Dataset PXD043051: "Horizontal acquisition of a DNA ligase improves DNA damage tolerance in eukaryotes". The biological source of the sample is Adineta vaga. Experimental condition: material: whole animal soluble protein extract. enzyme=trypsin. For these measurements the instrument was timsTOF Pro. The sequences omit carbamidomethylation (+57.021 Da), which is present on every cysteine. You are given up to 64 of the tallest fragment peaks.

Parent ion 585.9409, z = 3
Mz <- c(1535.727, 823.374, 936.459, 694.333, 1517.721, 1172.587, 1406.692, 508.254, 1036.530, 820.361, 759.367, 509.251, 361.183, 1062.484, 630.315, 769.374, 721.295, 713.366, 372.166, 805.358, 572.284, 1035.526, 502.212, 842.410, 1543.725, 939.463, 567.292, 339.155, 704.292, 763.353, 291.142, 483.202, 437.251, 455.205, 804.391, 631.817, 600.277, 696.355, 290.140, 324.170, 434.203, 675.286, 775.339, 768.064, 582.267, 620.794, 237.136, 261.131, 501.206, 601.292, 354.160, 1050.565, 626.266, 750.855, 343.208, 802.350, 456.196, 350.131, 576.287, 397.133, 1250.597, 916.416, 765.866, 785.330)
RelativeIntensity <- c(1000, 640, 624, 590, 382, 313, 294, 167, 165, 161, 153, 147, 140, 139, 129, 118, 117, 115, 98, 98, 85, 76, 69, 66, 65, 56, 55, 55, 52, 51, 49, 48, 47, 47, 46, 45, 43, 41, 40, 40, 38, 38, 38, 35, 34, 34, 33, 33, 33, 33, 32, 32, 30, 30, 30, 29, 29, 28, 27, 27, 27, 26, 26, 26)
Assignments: 361.183 (y3+); 508.254 (y4+); 694.333 (y5+); 823.374 (y6+); 936.459 (y7+); 1035.526 (y8+); 1172.587 (y9+); 630.315 (y10++); 1406.692 (y11+); 1535.727 (y12+); 350.131 (b3+); 721.295 (b6+); 820.361 (b7+); 1062.484 (b9+); 339.155 (y5-NH3++); 805.358 (y6-H2O+); 1517.721 (y12-H2O+); 759.367 (y12-H2O++); 802.350 (b7-H2O+); 237.136 (int. HV); 324.170 (int. SHV); 372.166 (int. FSH); 437.251 (int. SHVL); 501.206 (int. EFSH); 576.287 (int. LEWF)
Candidate peptides:
#1 GYEFSHVLEWFADR [confident]
Modifications: none; Elemental formula: C83H110N20O23; Explained intensity: 73%; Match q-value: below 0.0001; Precursor neutral mass: 1754.801 Da; Order not fixed by the main ion series: G1-Y2, A12-R14